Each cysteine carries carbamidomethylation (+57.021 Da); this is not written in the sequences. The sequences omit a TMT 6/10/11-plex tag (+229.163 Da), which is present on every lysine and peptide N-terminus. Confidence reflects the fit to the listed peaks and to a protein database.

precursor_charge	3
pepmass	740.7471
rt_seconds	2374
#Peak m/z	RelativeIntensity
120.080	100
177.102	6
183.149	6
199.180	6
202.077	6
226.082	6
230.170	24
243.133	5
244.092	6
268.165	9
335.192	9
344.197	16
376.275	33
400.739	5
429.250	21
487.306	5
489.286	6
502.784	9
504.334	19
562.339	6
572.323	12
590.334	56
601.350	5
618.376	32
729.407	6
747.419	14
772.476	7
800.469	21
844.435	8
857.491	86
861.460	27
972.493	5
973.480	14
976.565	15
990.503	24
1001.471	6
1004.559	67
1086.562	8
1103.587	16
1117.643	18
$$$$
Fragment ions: 376.275 = y1, 504.334 = y2, 618.376 = y3, 747.419 = y4, 861.460 = y5, 990.503 = y6, 1103.587 = y7, 489.286 = b3, 590.334 = b4, 800.469 = b6, 857.491 = b7, 1004.559 = b8, 1117.643 = b9, 487.306 = y2-NH3, 601.350 = y3-NH3, 729.407 = y4-H2O, 844.435 = y5-NH3, 972.493 = y6-H2O, 973.480 = y6-NH3, 1086.562 = y7-NH3, 572.323 = b4-H2O, 562.339 = a4, 772.476 = a6, 976.565 = a8, 226.082 = internal EN-H2O, 243.133 = internal IE, 244.092 = internal EN, 268.165 = internal PIG, 120.080 = imm(F), 230.170 = cleaved tag
Rank 1: TTGTPIGFIIENENQK
How sure: almost certain, 99%
Close rivals: none in contention
Calculated mass: 2219.2203 Da; Intensity explained: 88%; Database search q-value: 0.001; Observed mass: 2219.219 Da

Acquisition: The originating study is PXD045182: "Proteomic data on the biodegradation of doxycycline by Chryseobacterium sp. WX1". The biological material was derived from Chryseobacterium sp. P567. Proteolysis: trypsin. Data were collected with HCD fragmentation on Orbitrap Exploris 480.